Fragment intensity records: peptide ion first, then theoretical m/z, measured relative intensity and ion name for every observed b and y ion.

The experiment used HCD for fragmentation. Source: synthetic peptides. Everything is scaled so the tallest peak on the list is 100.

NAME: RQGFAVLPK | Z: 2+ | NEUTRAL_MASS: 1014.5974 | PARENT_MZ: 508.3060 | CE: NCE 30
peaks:
m_z: 147.113 | RelativeIntensity: 10 | label: y1; m_z: 244.166 | RelativeIntensity: 97 | label: y2; m_z: 330.185 | RelativeIntensity: 2 | label: b6²⁺; m_z: 357.250 | RelativeIntensity: 7 | label: y3
m_z: 386.727 | RelativeIntensity: 1 | label: b7²⁺; m_z: 560.294 | RelativeIntensity: 11 | label: b5; m_z: 659.362 | RelativeIntensity: 38 | label: b6; m_z: 772.446 | RelativeIntensity: 100 | label: b7
END

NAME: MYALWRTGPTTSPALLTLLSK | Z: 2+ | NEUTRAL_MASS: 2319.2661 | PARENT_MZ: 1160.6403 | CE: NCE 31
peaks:
m_z: 147.113 | RelativeIntensity: 20 | label: y1; m_z: 234.145 | RelativeIntensity: 100 | label: y2; m_z: 295.111 | RelativeIntensity: 27 | label: b2; m_z: 347.229 | RelativeIntensity: 67 | label: y3
m_z: 366.148 | RelativeIntensity: 60 | label: b3; m_z: 460.313 | RelativeIntensity: 47 | label: y4; m_z: 479.232 | RelativeIntensity: 13 | label: b4; m_z: 561.361 | RelativeIntensity: 53 | label: y5
m_z: 665.312 | RelativeIntensity: 20 | label: b5; m_z: 674.445 | RelativeIntensity: 27 | label: y6; m_z: 683.335 | RelativeIntensity: 20 | label: b12²⁺; m_z: 731.861 | RelativeIntensity: 7 | label: b13²⁺
m_z: 767.380 | RelativeIntensity: 87 | label: b14²⁺; m_z: 787.529 | RelativeIntensity: 13 | label: y7; m_z: 821.413 | RelativeIntensity: 40 | label: b6; m_z: 823.922 | RelativeIntensity: 73 | label: b15²⁺
m_z: 880.464 | RelativeIntensity: 27 | label: b16²⁺; m_z: 922.460 | RelativeIntensity: 80 | label: b7; m_z: 930.987 | RelativeIntensity: 40 | label: b17²⁺; m_z: 955.619 | RelativeIntensity: 20 | label: y9
m_z: 979.482 | RelativeIntensity: 33 | label: b8; m_z: 987.529 | RelativeIntensity: 13 | label: b18²⁺; m_z: 1013.588 | RelativeIntensity: 7 | label: y19²⁺; m_z: 1042.651 | RelativeIntensity: 13 | label: y10
m_z: 1177.582 | RelativeIntensity: 20 | label: b10; m_z: 1278.630 | RelativeIntensity: 40 | label: b11; m_z: 1365.662 | RelativeIntensity: 93 | label: b12; m_z: 1499.868 | RelativeIntensity: 13 | label: y15
m_z: 1533.752 | RelativeIntensity: 40 | label: b14; m_z: 1646.836 | RelativeIntensity: 33 | label: b15; m_z: 1759.920 | RelativeIntensity: 27 | label: b16; m_z: 1860.968 | RelativeIntensity: 20 | label: b17
m_z: 1974.052 | RelativeIntensity: 20 | label: b18
END

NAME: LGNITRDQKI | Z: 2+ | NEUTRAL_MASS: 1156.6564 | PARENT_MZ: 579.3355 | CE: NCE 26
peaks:
m_z: 260.197 | RelativeIntensity: 14 | label: y2; m_z: 285.156 | RelativeIntensity: 29 | label: b3; m_z: 388.255 | RelativeIntensity: 29 | label: y3; m_z: 494.283 | RelativeIntensity: 29 | label: y8²⁺
m_z: 513.788 | RelativeIntensity: 86 | label: b9²⁺; m_z: 522.793 | RelativeIntensity: 100 | label: y9²⁺; m_z: 655.389 | RelativeIntensity: 14 | label: b6; m_z: 760.431 | RelativeIntensity: 43 | label: y6
m_z: 770.416 | RelativeIntensity: 86 | label: b7; m_z: 898.474 | RelativeIntensity: 43 | label: b8
END

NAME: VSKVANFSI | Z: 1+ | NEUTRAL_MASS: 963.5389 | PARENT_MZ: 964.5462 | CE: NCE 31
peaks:
m_z: 219.134 | RelativeIntensity: 4 | label: y2; m_z: 315.203 | RelativeIntensity: 53 | label: b3; m_z: 366.202 | RelativeIntensity: 9 | label: y3; m_z: 414.271 | RelativeIntensity: 100 | label: b4
m_z: 485.308 | RelativeIntensity: 71 | label: b5; m_z: 551.282 | RelativeIntensity: 6 | label: y5; m_z: 599.351 | RelativeIntensity: 30 | label: b6; m_z: 650.351 | RelativeIntensity: 5 | label: y6
m_z: 746.420 | RelativeIntensity: 53 | label: b7; m_z: 778.446 | RelativeIntensity: 23 | label: y7; m_z: 833.452 | RelativeIntensity: 27 | label: b8; m_z: 865.478 | RelativeIntensity: 8 | label: y8
END

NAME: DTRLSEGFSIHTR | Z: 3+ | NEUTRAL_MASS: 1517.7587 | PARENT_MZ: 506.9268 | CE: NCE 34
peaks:
m_z: 175.119 | RelativeIntensity: 23 | label: y1; m_z: 207.116 | RelativeIntensity: 48 | label: y3²⁺; m_z: 217.082 | RelativeIntensity: 5 | label: b2; m_z: 263.658 | RelativeIntensity: 16 | label: y4²⁺
m_z: 276.167 | RelativeIntensity: 30 | label: y2; m_z: 287.153 | RelativeIntensity: 1 | label: b5²⁺; m_z: 307.174 | RelativeIntensity: 29 | label: y5²⁺; m_z: 351.674 | RelativeIntensity: 2 | label: b6²⁺
m_z: 373.183 | RelativeIntensity: 7 | label: b3; m_z: 380.185 | RelativeIntensity: 6 | label: b7²⁺; m_z: 380.709 | RelativeIntensity: 10 | label: y6²⁺; m_z: 409.219 | RelativeIntensity: 10 | label: y7²⁺
m_z: 413.226 | RelativeIntensity: 100 | label: y3; m_z: 453.719 | RelativeIntensity: 1 | label: b8²⁺; m_z: 473.741 | RelativeIntensity: 1 | label: y8²⁺; m_z: 486.267 | RelativeIntensity: 8 | label: b4
m_z: 497.235 | RelativeIntensity: 6 | label: b9²⁺; m_z: 517.257 | RelativeIntensity: 2 | label: y9²⁺; m_z: 526.310 | RelativeIntensity: 36 | label: y4; m_z: 573.299 | RelativeIntensity: 10 | label: b5
m_z: 573.799 | RelativeIntensity: 2 | label: y10²⁺; m_z: 613.342 | RelativeIntensity: 70 | label: y5; m_z: 622.307 | RelativeIntensity: 2 | label: b11²⁺; m_z: 651.849 | RelativeIntensity: 2 | label: y11²⁺
m_z: 702.342 | RelativeIntensity: 13 | label: b6; m_z: 759.363 | RelativeIntensity: 51 | label: b7; m_z: 817.432 | RelativeIntensity: 8 | label: y7; m_z: 906.432 | RelativeIntensity: 13 | label: b8
m_z: 946.474 | RelativeIntensity: 1 | label: y8; m_z: 993.464 | RelativeIntensity: 14 | label: b9; m_z: 1106.548 | RelativeIntensity: 4 | label: b10
END

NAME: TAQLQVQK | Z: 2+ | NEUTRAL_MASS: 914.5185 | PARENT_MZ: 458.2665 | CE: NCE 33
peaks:
m_z: 147.113 | RelativeIntensity: 100 | label: y1; m_z: 173.092 | RelativeIntensity: 59 | label: b2; m_z: 275.171 | RelativeIntensity: 37 | label: y2; m_z: 301.151 | RelativeIntensity: 20 | label: b3
m_z: 374.240 | RelativeIntensity: 38 | label: y3; m_z: 414.235 | RelativeIntensity: 5 | label: b4; m_z: 502.298 | RelativeIntensity: 34 | label: y4; m_z: 615.382 | RelativeIntensity: 70 | label: y5
m_z: 641.362 | RelativeIntensity: 8 | label: b6; m_z: 743.441 | RelativeIntensity: 55 | label: y6; m_z: 814.478 | RelativeIntensity: 18 | label: y7
END

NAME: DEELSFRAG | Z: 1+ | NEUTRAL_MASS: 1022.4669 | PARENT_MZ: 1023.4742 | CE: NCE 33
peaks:
m_z: 245.077 | RelativeIntensity: 29 | label: b2; m_z: 303.178 | RelativeIntensity: 8 | label: y3; m_z: 374.119 | RelativeIntensity: 61 | label: b3; m_z: 450.246 | RelativeIntensity: 10 | label: y4
m_z: 487.203 | RelativeIntensity: 16 | label: b4; m_z: 537.278 | RelativeIntensity: 11 | label: y5; m_z: 574.235 | RelativeIntensity: 13 | label: b5; m_z: 650.362 | RelativeIntensity: 45 | label: y6
m_z: 779.405 | RelativeIntensity: 38 | label: y7; m_z: 877.405 | RelativeIntensity: 25 | label: b7; m_z: 908.447 | RelativeIntensity: 100 | label: y8; m_z: 948.442 | RelativeIntensity: 6 | label: b8
END

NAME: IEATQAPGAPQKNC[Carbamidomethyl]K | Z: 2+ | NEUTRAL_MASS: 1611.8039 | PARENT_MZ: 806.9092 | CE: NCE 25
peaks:
m_z: 243.134 | RelativeIntensity: 3 | label: b2; m_z: 307.143 | RelativeIntensity: 3 | label: y2; m_z: 314.171 | RelativeIntensity: 5 | label: b3; m_z: 415.219 | RelativeIntensity: 3 | label: b4
m_z: 421.186 | RelativeIntensity: 3 | label: y3; m_z: 543.277 | RelativeIntensity: 6 | label: b5; m_z: 549.281 | RelativeIntensity: 3 | label: y4; m_z: 599.803 | RelativeIntensity: 3 | label: y11²⁺
m_z: 614.314 | RelativeIntensity: 27 | label: b6; m_z: 650.327 | RelativeIntensity: 15 | label: y12²⁺; m_z: 685.846 | RelativeIntensity: 35 | label: y13²⁺; m_z: 733.856 | RelativeIntensity: 2 | label: b14²⁺
m_z: 750.367 | RelativeIntensity: 6 | label: y14²⁺; m_z: 774.393 | RelativeIntensity: 29 | label: y6; m_z: 839.426 | RelativeIntensity: 13 | label: b9; m_z: 902.451 | RelativeIntensity: 7 | label: y8
m_z: 999.504 | RelativeIntensity: 100 | label: y9; m_z: 1070.541 | RelativeIntensity: 24 | label: y10; m_z: 1198.600 | RelativeIntensity: 5 | label: y11; m_z: 1299.647 | RelativeIntensity: 2 | label: y12
END

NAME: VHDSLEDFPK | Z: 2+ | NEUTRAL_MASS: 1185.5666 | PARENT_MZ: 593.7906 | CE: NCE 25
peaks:
m_z: 147.113 | RelativeIntensity: 2 | label: y1; m_z: 237.135 | RelativeIntensity: 60 | label: b2; m_z: 244.166 | RelativeIntensity: 22 | label: y2; m_z: 352.162 | RelativeIntensity: 12 | label: b3
m_z: 391.234 | RelativeIntensity: 16 | label: y3; m_z: 439.194 | RelativeIntensity: 3 | label: b4; m_z: 506.261 | RelativeIntensity: 5 | label: y4; m_z: 544.256 | RelativeIntensity: 100 | label: y9²⁺
m_z: 552.278 | RelativeIntensity: 3 | label: b5; m_z: 635.304 | RelativeIntensity: 4 | label: y5; m_z: 681.320 | RelativeIntensity: 3 | label: b6; m_z: 748.388 | RelativeIntensity: 3 | label: y6
m_z: 796.347 | RelativeIntensity: 12 | label: b7; m_z: 835.420 | RelativeIntensity: 14 | label: y7; m_z: 943.416 | RelativeIntensity: 10 | label: b8; m_z: 950.447 | RelativeIntensity: 67 | label: y8
m_z: 1087.505 | RelativeIntensity: 2 | label: y9
END

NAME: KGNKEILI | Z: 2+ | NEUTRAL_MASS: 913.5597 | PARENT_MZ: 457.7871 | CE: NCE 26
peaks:
m_z: 132.102 | RelativeIntensity: 33 | label: y1; m_z: 186.124 | RelativeIntensity: 1 | label: b2; m_z: 245.186 | RelativeIntensity: 46 | label: y2; m_z: 300.167 | RelativeIntensity: 5 | label: b3
m_z: 335.698 | RelativeIntensity: 25 | label: b6²⁺; m_z: 358.270 | RelativeIntensity: 2 | label: y3; m_z: 392.240 | RelativeIntensity: 100 | label: b7²⁺; m_z: 428.262 | RelativeIntensity: 8 | label: b4
m_z: 557.304 | RelativeIntensity: 11 | label: b5; m_z: 670.388 | RelativeIntensity: 70 | label: b6; m_z: 729.451 | RelativeIntensity: 2 | label: y6; m_z: 783.472 | RelativeIntensity: 52 | label: b7
m_z: 786.472 | RelativeIntensity: 23 | label: y7
END

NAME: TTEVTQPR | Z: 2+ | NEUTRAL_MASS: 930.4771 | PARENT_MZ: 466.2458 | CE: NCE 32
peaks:
m_z: 203.103 | RelativeIntensity: 31 | label: b2; m_z: 332.145 | RelativeIntensity: 6 | label: b3; m_z: 400.230 | RelativeIntensity: 3 | label: y3; m_z: 431.214 | RelativeIntensity: 5 | label: b4
m_z: 501.278 | RelativeIntensity: 41 | label: y4; m_z: 600.346 | RelativeIntensity: 64 | label: y5; m_z: 729.389 | RelativeIntensity: 100 | label: y6; m_z: 830.437 | RelativeIntensity: 13 | label: y7
END